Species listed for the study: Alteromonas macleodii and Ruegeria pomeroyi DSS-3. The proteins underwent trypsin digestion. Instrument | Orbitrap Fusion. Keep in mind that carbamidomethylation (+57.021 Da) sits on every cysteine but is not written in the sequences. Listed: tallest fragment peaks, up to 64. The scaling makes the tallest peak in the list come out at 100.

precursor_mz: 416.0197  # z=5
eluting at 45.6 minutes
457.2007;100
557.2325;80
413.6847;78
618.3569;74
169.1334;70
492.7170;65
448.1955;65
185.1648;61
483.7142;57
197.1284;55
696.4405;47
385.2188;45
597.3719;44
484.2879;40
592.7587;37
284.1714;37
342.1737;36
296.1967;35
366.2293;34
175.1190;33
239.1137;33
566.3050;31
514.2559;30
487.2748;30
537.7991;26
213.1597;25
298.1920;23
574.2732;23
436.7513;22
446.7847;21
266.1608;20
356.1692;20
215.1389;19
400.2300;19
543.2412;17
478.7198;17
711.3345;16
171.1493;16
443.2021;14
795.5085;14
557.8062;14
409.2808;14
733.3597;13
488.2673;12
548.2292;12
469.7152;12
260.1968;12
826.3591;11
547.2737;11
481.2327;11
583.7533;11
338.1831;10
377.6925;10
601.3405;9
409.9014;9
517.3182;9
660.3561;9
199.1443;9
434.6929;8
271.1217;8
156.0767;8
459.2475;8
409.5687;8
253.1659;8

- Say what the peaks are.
  284.1714: y2 +HK | 385.2188: y3 +T | 484.2879: y4 +V | 597.3719: y5 +I | 696.4405: y6 +V | 795.5085: y7 +V | 446.7847: y8(2+) +P | 298.1920: y8(3+) | 574.2732: b5 | 711.3345: b6 +H | 356.1692: b6(2+) | 826.3591: b7 +D | 413.6847: b7(2+) | 457.2007: b8(2+) +S | 492.7170: b9(2+) +A | 592.7587: b11(2+) +EA | 266.1608: y2-H2O | 271.1217: b2-NH3 | 448.1955: b8-H2O(2+) | 483.7142: b9-H2O(2+) | 548.2292: b10-H2O(2+) | 583.7533: b11-H2O(2+) | 169.1334: int PV-CO | 171.1493: int VV-CO | 185.1648: int VI-CO | 197.1284: int PV | 199.1443: int VV | 213.1597: int VI | 239.1137: int TH | 296.1967: int PVV | 338.1831: int VTH | 409.2808: int PVVI

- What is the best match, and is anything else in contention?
  1. MRQTGHDSAEAPVVIVTHK: almost certain

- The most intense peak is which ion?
  m/z 457.2007 corresponds to b8(2+), i.e. the first 8 residues (MRQTGHDS), charge 2+.

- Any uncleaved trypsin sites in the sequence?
  The count is 1, after R2.

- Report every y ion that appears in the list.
  y2, y3, y4, y5, y6, y7 and y8.

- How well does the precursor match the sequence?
  Compared with the calculated m/z (416.0189), the error amounts to +1.9 ppm.